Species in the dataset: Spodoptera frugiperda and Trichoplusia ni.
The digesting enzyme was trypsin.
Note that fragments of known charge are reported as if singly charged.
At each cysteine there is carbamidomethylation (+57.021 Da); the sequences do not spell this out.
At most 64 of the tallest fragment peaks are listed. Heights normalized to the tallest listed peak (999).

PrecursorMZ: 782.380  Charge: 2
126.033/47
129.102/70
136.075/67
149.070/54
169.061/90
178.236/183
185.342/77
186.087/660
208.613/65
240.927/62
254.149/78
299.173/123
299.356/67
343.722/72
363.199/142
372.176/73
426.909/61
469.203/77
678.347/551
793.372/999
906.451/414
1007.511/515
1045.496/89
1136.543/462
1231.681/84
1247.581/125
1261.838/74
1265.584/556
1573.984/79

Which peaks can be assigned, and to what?
- y3 +STR, 363.199
- y6 +SLD, 678.347
- y7 +N(deam), 793.372
- y8 +L, 906.451
- y9 +T, 1007.511
- y10 +E, 1136.543
- y11 +E, 1265.584
- b2 +AN, 186.087
- b3 +I, 299.173
- y11-H2O, 1247.581
- b2-NH3, 169.061
- int. IEE, 372.176

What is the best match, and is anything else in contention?
  ANIEETLN(deam)SLDSTR - 99%

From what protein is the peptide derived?
Titin homolog (LOC113492311, A0A7E5VBA9, Trichoplusia ni), residues 90 to 103.

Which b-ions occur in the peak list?
b2 and b3.